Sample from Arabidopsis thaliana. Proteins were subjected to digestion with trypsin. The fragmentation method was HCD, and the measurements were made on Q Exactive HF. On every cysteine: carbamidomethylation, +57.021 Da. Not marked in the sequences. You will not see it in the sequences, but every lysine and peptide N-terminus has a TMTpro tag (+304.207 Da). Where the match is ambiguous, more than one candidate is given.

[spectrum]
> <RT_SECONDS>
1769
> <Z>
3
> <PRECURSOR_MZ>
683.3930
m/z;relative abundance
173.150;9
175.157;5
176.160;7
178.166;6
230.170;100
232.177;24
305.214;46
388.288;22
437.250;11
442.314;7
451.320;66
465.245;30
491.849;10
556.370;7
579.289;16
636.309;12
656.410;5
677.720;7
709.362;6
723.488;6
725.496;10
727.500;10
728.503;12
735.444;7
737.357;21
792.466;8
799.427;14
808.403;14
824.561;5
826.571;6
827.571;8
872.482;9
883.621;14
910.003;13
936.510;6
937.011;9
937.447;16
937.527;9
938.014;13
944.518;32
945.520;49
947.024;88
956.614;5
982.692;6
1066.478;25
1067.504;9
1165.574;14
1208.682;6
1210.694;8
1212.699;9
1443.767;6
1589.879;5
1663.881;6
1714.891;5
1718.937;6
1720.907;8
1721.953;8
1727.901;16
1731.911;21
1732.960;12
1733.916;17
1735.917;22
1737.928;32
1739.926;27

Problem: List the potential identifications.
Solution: CNGTAEEVKK (0.99)

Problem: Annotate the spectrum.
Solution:
451.320  y1
305.214  cleaved tag
465.245  b1
1066.478  b7
737.357  b4
579.289  b2
883.621  y2
799.427  b9++
636.309  b3
437.250  a1
491.849  y3++
792.466  y9++
556.370  y4++
735.444  y8++
677.720  prec-NH3+++
442.314  y2++
709.362  a4
982.692  y3
656.410  y6++